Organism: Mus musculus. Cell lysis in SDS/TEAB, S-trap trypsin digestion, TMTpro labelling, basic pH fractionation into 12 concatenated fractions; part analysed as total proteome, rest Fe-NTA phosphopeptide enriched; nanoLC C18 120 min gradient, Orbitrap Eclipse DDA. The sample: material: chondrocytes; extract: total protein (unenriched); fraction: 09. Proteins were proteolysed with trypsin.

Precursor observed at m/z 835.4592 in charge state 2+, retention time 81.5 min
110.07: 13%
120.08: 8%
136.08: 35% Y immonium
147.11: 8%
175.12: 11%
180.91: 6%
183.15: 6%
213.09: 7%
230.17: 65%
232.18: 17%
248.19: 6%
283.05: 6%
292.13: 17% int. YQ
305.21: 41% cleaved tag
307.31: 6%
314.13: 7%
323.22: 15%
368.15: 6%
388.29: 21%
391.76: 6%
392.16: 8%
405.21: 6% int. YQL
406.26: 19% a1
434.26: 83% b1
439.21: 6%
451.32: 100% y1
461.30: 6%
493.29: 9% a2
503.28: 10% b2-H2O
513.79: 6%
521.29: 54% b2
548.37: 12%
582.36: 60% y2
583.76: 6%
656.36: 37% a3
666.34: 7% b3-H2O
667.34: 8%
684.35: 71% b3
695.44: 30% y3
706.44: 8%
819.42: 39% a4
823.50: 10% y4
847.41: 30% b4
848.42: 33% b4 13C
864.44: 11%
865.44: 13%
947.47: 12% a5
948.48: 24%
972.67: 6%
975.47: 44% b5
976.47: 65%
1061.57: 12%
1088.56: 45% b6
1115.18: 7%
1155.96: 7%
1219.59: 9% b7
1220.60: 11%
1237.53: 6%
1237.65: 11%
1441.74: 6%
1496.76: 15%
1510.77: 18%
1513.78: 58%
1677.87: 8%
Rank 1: [TMTpro]-ESYYQLMK[TMTpro]
Assignment confidence: 0.99
Modifications: a TMTpro tag on the N-terminus and a TMTpro tag on K8 | Bonds covered: 7 of 7 | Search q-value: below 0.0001 | Protein's organism: Mus musculus | Neutral mass: 1668.904 Da